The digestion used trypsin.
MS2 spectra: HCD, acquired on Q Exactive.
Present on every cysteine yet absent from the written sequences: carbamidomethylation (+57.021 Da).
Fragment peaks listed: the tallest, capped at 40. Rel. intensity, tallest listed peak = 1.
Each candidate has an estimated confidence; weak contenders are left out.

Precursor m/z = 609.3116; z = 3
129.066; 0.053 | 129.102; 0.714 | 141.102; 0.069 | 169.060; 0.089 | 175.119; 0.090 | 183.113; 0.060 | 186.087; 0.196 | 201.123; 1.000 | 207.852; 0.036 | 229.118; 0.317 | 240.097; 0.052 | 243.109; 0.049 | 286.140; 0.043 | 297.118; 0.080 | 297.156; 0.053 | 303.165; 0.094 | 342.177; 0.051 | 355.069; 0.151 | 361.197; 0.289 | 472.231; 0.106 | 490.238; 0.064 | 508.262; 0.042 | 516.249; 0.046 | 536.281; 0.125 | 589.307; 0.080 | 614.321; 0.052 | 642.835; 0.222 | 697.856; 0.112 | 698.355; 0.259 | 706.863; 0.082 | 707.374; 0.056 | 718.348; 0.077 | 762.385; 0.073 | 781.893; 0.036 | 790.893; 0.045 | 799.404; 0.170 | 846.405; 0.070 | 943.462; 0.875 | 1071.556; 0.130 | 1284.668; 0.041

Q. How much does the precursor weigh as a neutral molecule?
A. 1824.913 Da, from (m/z − 1.00728) × 3.

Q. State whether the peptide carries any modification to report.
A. No modifications to list.

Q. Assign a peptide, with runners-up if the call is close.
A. DLGQQGGVKPQEVEWR (confidence 0.99)

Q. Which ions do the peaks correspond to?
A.
a2	201.123
y7	943.462
b2	229.118
y2	361.197
y12-17^2	698.355
y11^2	642.835
int(GQ)	186.087
y14^2	799.404
y8	1071.556
y8^2	536.281
y12-18^2	697.856
y7^2	472.231
y1	175.119
y12^2	706.863
y4	589.307
y5	718.348
y13-17^2	762.385
y6	846.405
y3	490.238
y10^2	614.321
int(QGGV)	342.177
int(QGG)	243.109
y14-17^2	790.893
b3	286.140
y11	1284.668

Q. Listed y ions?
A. y1, y2, y3, y4, y5, y6, y7, y8, y10, y11, y12 and y14.

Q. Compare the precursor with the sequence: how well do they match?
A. With a calculated m/z of 609.3112, the error comes to +0.6 ppm.

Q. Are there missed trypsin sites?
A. No site was missed.

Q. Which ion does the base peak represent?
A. The peak at m/z 201.123 belongs to a2, i.e. the first 2 residues (DL), charge 1+, minus CO.